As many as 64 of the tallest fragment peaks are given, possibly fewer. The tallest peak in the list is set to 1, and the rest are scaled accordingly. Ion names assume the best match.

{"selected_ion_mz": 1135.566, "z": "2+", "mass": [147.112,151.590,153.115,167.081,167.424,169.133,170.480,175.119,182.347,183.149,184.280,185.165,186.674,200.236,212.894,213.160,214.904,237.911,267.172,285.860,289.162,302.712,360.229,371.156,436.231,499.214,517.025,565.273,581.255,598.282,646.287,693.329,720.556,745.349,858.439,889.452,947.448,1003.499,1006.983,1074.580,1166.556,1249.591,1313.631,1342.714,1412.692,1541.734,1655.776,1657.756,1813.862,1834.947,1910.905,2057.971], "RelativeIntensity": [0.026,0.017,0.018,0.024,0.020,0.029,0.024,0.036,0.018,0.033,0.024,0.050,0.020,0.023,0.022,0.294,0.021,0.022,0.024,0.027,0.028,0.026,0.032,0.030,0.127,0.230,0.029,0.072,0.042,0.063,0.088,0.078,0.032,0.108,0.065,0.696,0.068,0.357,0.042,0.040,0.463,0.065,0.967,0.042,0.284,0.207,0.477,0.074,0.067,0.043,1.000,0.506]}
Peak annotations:
175.12 y1 +R
289.16 y2 +N
436.23 y3 +F
565.27 y4 +E
693.33 y5 +Q
889.45 y7 +PV
1003.50 y8 +N
1166.56 y9 +Y
1313.63 y10 +F
1412.69 y11 +V
1541.73 y12 +E
1655.78 y13 +N
1813.86 y15 +SA
1910.91 y16 +P
2057.97 y17 +F
213.16 b2 +IV
360.23 b3 +F
858.44 b8
947.45 y16-NH3²⁺
185.17 a2
499.21 internal-PSANE
598.28 internal-PSANEV
Peptide: IVFPSANEVFYNPVQEFNR, probability 99%
Share of listed intensity explained: 85%; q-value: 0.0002; Taxon: Mus musculus

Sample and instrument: Species of origin: Mus musculus. Conditions of this sample: material: RNA pull-down eluate from differentiated neuronal cell lysate; extract: desthiobiotinylated RNA affinity purification. enzyme=trypsin. Instrument = Q Exactive HF. The peak lists were processed by MaxQuant, which moves fragments of known charge to their 1+ m/z.